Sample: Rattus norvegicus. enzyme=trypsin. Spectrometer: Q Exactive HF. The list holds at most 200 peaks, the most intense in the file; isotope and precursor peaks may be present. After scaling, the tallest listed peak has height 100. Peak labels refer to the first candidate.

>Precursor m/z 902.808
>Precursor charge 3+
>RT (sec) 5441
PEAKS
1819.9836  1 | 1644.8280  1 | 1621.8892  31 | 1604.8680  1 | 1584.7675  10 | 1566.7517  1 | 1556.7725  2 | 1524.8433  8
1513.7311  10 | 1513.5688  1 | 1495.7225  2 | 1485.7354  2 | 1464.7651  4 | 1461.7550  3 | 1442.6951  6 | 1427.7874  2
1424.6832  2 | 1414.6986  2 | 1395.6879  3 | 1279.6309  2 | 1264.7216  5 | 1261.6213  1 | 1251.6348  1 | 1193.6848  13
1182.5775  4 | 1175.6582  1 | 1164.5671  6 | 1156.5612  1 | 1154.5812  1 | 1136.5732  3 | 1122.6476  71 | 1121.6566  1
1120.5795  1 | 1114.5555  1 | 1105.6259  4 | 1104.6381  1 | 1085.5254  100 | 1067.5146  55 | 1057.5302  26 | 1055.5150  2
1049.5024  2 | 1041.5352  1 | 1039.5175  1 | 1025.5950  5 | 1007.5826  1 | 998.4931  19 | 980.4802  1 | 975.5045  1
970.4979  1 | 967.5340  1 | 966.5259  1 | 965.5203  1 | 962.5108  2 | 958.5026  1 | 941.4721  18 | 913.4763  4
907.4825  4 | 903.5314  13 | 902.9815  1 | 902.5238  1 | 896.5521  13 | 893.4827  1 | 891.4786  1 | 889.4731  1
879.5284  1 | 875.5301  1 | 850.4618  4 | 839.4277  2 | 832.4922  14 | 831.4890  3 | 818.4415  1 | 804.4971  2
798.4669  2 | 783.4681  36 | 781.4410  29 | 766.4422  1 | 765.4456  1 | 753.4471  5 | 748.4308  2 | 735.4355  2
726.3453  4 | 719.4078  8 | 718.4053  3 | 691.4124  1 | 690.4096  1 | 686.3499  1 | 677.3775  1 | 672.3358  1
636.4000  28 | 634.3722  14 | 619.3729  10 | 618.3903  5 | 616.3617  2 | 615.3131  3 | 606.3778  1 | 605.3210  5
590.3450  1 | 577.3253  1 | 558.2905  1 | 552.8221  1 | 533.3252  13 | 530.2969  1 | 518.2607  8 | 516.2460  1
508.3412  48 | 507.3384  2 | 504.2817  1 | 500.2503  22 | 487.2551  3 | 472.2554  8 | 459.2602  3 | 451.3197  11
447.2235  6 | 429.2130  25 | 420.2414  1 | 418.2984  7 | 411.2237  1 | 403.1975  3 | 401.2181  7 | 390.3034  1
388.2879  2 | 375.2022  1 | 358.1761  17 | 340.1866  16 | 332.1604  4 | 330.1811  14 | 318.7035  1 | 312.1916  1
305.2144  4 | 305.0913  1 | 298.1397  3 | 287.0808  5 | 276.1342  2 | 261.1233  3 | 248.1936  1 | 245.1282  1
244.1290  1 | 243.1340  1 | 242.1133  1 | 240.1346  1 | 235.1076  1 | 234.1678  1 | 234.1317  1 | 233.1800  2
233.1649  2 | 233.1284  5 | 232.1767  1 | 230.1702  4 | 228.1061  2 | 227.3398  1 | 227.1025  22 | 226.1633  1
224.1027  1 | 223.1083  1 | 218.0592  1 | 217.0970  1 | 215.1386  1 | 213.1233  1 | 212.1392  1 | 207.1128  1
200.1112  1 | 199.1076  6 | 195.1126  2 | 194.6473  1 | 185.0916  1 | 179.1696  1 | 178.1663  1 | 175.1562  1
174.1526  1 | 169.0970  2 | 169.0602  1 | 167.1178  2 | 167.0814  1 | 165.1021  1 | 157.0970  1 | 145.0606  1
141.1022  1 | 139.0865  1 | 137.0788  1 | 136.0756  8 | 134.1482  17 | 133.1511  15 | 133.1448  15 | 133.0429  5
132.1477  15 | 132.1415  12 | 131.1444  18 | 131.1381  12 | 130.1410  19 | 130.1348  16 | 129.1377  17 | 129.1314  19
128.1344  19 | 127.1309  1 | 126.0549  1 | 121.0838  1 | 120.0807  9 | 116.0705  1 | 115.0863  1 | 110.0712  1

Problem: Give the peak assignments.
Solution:
y1 +K(+304.21): 451.3197
y1(2+): 226.1633
y2 +G: 508.3412
y3 +Q: 636.4000
y3(2+): 318.7035
y4 +F: 783.4681
y5 +L: 896.5521
y6 +E: 1025.5950
y7 +P: 1122.6476
y8 +A: 1193.6848
y9 +A: 1264.7216
y10 +Y: 1427.7874
y11 +P: 1524.8433
y12 +P: 1621.8892
b1 +(+304.21)-L: 418.2984
b2 +D: 533.3252
b3 +T: 634.3722
b4 +F: 781.4410
b5 +C(+57.02): 941.4721
b6 +G: 998.4931
b7 +S: 1085.5254
b8 +P: 1182.5775
b9 +P: 1279.6309
b10 +Y: 1442.6951
b11 +A: 1513.7311
b12 +A: 1584.7675
y3-18: 618.3903
y3-17: 619.3729
y5-17: 879.5284
y6-18: 1007.5826
y7-18: 1104.6381
y7-17: 1105.6259
y7-18(2+): 552.8221
y12-17: 1604.8680
b3-18: 616.3617
b6-18: 980.4802
b7-18: 1067.5146
b8-18: 1164.5671
b9-18: 1261.6213
b10-18: 1424.6832
b11-18: 1495.7225
b12-18: 1566.7517
a1: 390.3034
a3: 606.3778
a4: 753.4471
a5: 913.4763
a6: 970.4979
a7: 1057.5302
a8: 1154.5812
a9: 1251.6348
a10: 1414.6986
a11: 1485.7354
a12: 1556.7725
int(AP-28): 141.1022
int(GS): 145.0606
int(SP-28): 157.0970
int(SP-18): 167.0814
int(PP-28): 167.1178
int(AP): 169.0970
int(SP): 185.0916
int(PP): 195.1126
int(PE-28): 199.1076
int(YA-28): 207.1128
int(EL-28): 215.1386
int(C(+57.02)G): 218.0592
int(GSP-18): 224.1027
int(PE): 227.1025
int(PY-28): 233.1284
int(YA): 235.1076
int(AAP): 240.1346
int(GSP): 242.1133
int(EL): 243.1340
int(PY): 261.1233
int(FQ): 276.1342
int(C(+57.02)GS-18): 287.0808
int(APE): 298.1397
int(C(+57.02)GS): 305.0913
int(PYA): 332.1604
int(PEL): 340.1866
int(PPY): 358.1761
int(PYAA): 403.1975
int(APEL): 411.2237
int(PPYA): 429.2130
int(PELF): 487.2551
int(PPYAA): 500.2503
int(ELFQ): 518.2607
int(PELFQ): 615.3131
int(PELFQG): 672.3358
imm. F: 120.0807
imm. C(cam): 133.0429
imm. Y: 136.0756
intact tag: 305.2144
tag reporter: 127.1309
tag reporter: 128.1344
tag reporter: 129.1314
tag reporter: 129.1377
tag reporter: 130.1348
tag reporter: 130.1410
tag reporter: 131.1381
tag reporter: 131.1444
tag reporter: 132.1415
tag reporter: 132.1477
tag reporter: 133.1448
tag reporter: 133.1511
tag reporter: 134.1482
imm. F isotope: 121.0838
imm. Y isotope: 137.0788
int(PE-28) isotope: 200.1112
int(PE) isotope: 228.1061
int(PY-28) isotope: 234.1317

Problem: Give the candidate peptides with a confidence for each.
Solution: (+304.21)-LDTFC(+57.02)GSPPYAAPELFQGK(+304.21)
Conf.: confident, 99%

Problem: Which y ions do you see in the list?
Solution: y1, y2, y3, y4, y5, y6, y7, y8, y9, y10, y11 and y12.

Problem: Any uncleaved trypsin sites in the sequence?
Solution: The peptide contains none.

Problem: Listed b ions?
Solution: b1, b2, b3, b4, b5, b6, b7, b8, b9, b10, b11 and b12.